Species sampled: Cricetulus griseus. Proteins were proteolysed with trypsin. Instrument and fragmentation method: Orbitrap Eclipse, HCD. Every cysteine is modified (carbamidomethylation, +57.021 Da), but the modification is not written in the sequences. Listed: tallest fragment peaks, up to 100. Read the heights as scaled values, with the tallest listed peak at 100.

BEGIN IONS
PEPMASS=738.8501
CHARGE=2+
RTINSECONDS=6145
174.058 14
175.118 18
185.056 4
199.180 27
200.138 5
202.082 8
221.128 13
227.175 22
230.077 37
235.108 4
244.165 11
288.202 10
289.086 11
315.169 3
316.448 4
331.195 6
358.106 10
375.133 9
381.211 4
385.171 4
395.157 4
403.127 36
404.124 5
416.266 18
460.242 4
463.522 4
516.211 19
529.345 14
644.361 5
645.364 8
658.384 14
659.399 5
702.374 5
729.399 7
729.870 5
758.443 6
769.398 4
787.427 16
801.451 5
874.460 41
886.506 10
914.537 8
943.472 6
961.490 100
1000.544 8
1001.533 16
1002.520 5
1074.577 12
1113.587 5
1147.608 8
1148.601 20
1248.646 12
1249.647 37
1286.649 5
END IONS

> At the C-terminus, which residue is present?
Arginine (R).

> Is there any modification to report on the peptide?
Yep: acetylation on the N-terminus.

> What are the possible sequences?
(+42.01)-MDNLSSEEIQLR, 0.99

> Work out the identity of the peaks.
174.058 [b1], 175.118 [y1], 202.082 [DN-CO internal], 230.077 [DN internal], 288.202 [y2], 289.086 [b2], 375.133 [a3], 403.127 [b3], 516.211 [b4], 529.345 [y4], 658.384 [y5], 787.427 [y6], 874.460 [y7], 961.490 [y8], 1074.577 [y9]
Likely interfering peptide: ILTFDQLALESPK [z=2] - 227.175 [b2], 244.165 [y2], 331.195 [y3], 460.242 [y4], 644.361 [y6], 1248.646 [y11]